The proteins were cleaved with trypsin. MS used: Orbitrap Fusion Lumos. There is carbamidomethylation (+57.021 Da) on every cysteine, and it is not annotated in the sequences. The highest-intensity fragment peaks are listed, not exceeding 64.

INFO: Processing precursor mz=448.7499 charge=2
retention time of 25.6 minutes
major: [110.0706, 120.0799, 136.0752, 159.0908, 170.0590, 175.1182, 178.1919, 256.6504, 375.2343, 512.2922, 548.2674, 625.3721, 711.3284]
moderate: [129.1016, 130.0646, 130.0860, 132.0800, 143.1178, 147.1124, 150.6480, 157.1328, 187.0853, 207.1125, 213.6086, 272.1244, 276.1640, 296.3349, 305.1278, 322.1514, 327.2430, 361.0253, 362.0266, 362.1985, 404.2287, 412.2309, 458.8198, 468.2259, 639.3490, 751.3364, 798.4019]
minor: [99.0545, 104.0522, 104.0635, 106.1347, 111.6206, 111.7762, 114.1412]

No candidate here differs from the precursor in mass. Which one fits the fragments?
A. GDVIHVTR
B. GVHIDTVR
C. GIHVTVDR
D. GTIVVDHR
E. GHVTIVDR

Result: A, GDVIHVTR. Matching b and y ions: 7 for A, 2 for B, 1 for C, 1 for D and 1 for E.

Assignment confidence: 99%
Peak annotations: 175.1182 (y1 +R) | 276.1640 (y2 +T) | 375.2343 (y3 +V) | 512.2922 (y4 +H) | 256.6504 (y4++) | 625.3721 (y5 +I) | 272.1244 (b3 +GDV) | 110.0706 (Imm-H)